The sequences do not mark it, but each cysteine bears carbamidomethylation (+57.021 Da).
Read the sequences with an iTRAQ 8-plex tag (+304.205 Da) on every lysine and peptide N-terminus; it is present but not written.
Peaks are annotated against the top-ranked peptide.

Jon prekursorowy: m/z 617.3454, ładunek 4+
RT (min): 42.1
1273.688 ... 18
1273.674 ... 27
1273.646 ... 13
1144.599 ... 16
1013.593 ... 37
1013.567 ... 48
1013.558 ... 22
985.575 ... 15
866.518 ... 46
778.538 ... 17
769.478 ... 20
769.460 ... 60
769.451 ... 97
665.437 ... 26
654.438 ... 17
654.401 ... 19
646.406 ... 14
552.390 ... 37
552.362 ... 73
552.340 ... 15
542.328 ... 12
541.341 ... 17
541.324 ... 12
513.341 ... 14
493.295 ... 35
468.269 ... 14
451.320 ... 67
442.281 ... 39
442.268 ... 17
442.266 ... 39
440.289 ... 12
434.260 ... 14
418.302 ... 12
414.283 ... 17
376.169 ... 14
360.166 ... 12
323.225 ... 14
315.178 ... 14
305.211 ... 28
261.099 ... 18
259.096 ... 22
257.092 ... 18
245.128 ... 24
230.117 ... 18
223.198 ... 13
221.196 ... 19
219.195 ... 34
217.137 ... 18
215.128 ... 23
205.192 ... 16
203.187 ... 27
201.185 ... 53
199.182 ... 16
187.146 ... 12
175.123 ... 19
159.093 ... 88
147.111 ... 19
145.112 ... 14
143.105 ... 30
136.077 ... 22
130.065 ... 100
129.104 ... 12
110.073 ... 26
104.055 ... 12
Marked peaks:
104.055: Imm-M
110.073: Imm-H
159.093: Imm-W
305.211: tag ion
376.169: internal-PFM
414.283: a1
442.268: b1
451.320: y1
513.341: a2
541.341: b2
552.362: y2
665.437: y3
769.451: b4
778.538: y4
866.518: b5
985.575: a6
1013.567: b6
1144.599: b7
1273.646: b8
Likeliest peptide: HVIDPFMEWTQIITK
ID confidence: high
Modifications: only the fixed ones
Elemental formula: C101[13C]14H180N26[15N]2O29S
Calculated monoisotopic mass: 2465.3602 Da
Error: -3.1 ppm
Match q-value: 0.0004

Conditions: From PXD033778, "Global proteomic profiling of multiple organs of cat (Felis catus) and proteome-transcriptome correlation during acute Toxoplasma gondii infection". This sample is of Felis catus origin. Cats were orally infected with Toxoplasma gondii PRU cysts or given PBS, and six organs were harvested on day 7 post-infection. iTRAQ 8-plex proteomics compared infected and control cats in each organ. Proteins were cut into peptides with trypsin. Recorded on TripleTOF 5600.